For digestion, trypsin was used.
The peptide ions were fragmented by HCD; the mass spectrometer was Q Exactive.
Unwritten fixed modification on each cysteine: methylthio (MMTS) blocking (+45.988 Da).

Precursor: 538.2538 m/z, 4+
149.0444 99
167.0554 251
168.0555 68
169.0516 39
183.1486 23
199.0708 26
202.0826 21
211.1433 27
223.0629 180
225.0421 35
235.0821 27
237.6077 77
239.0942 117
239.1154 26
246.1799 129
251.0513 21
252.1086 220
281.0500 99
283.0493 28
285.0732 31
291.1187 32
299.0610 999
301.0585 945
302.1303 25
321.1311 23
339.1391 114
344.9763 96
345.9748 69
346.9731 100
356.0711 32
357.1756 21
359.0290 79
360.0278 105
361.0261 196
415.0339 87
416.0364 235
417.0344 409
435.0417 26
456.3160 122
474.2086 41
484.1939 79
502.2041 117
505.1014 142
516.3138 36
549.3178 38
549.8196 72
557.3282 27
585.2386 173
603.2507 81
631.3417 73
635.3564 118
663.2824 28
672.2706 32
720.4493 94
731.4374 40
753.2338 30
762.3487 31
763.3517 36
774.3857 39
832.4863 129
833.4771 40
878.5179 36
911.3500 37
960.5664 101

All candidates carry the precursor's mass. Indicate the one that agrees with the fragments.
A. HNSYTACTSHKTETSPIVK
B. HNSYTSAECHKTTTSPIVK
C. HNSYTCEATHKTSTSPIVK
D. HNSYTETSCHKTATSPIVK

The answer is C.

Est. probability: 99%
Explained peaks:
  246.1799 y2 +VK
  456.3160 y4 +PI
  731.4374 y7 +STS
  832.4863 y8 +T
  960.5664 y9 +K
  549.3178 y10^2+ +H
  635.3564 y12^2+ +AT
  774.3857 y14^2+ +CE
  252.1086 b2 +HN
  339.1391 b3 +S
  502.2041 b4 +Y
  603.2507 b5 +T
  302.1303 b5^2+
  235.0821 b2-NH3
  321.1311 b3-H2O
  484.1939 b4-H2O
  585.2386 b5-H2O
  474.2086 a4